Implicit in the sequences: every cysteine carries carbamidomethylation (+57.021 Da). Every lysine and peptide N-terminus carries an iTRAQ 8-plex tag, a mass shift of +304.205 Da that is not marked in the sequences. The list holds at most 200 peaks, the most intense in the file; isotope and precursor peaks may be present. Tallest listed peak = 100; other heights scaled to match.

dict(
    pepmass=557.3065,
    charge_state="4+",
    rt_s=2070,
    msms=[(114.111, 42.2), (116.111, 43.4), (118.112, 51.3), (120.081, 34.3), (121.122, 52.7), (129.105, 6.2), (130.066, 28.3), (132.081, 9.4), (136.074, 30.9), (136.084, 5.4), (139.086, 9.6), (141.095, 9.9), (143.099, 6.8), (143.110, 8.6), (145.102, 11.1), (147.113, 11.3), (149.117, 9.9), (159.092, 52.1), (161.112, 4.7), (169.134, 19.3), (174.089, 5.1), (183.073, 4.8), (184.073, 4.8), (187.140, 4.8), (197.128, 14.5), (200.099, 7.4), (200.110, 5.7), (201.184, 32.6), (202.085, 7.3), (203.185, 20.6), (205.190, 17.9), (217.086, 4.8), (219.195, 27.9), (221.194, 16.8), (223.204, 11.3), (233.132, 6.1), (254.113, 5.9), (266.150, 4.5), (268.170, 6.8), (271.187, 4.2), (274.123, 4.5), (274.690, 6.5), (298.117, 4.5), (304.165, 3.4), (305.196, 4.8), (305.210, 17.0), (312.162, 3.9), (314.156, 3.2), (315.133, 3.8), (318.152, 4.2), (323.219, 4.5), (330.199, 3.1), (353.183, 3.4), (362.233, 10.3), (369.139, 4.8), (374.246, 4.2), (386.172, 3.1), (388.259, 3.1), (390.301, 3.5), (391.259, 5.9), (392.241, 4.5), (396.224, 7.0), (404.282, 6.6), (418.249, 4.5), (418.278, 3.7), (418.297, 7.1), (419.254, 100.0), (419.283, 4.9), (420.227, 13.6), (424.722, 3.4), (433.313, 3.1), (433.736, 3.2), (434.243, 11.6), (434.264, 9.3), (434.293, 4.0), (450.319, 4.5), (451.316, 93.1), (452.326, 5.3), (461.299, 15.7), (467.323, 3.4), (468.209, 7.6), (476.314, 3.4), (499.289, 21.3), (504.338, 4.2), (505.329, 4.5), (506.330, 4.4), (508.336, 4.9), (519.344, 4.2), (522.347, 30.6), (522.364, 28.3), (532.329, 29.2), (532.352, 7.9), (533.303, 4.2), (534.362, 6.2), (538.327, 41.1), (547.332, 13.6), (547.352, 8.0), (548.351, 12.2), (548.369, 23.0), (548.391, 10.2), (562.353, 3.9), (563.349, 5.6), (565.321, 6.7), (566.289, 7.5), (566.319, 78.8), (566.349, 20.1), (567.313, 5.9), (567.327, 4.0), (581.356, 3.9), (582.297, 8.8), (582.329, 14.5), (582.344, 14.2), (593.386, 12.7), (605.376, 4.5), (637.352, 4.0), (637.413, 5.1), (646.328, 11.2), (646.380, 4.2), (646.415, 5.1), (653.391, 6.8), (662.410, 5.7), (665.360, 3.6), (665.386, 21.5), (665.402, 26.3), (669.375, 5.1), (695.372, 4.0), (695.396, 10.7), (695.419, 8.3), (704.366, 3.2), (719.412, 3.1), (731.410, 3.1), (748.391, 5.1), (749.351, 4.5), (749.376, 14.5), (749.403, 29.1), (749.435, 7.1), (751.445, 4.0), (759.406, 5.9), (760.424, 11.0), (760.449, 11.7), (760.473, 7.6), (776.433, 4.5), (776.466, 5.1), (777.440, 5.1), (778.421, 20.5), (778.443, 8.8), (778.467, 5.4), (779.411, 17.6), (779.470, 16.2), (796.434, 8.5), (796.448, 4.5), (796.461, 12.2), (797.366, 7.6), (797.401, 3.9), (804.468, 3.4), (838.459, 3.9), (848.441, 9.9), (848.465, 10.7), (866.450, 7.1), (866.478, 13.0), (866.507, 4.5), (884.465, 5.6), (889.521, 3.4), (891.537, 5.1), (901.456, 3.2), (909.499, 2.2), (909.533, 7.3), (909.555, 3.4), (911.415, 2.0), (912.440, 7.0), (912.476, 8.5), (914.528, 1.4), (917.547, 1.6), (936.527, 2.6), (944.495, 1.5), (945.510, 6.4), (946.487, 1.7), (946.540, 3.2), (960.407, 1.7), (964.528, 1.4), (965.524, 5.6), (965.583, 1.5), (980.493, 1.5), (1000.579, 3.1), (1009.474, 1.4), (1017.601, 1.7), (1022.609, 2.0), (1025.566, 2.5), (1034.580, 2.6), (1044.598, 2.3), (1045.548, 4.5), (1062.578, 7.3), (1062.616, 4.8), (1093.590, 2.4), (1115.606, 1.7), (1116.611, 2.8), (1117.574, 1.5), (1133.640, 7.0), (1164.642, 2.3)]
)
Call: NFVNSPVAQADWAAK (near certain)
Calculated monoisotopic mass: 2225.2054 Da; Intensity explained: 36%; Backbone bonds with an ion: 11 of 14; Protein: Myosin heavy chain 11 (MYH11, A0ABI7XLU1); Location: 19-33; Taxon: Felis catus; Observed mass: 2225.197 Da
Assigned peaks:
y(1): 451.316
y(2): 522.364
y(3): 593.386
y(4): 779.470
y(6): 965.524
y(7): 1093.590
y(8): 1164.642
b(1): 419.254
b(2): 566.319
b(3): 665.386
b(5): 866.478
b(7): 1062.578
b(8): 1133.640
y(1)-17: 434.293
y(2)-17: 505.329
b(5)-18: 848.465
b(6)-18: 945.510
b(6)-17: 946.487
b(7)-17: 1045.548
b(8)-18: 1115.606
b(8)-17: 1116.611
a(1): 391.259
a(2): 538.327
int(PVAQ): 396.224
imm(W): 159.092
intact tag: 305.210
tag reporter: 114.111
tag reporter: 116.111
tag reporter: 118.112
tag reporter: 121.122
b(2) 13C: 567.327

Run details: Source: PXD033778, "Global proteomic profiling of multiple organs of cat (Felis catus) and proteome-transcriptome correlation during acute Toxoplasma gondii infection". The sample analysed here came from Felis catus. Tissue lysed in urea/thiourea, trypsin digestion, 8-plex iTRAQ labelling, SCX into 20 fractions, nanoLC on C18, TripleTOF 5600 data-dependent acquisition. The sample: time: 7 days post-infection. The sample was digested using trypsin. The instrument was TripleTOF 5600.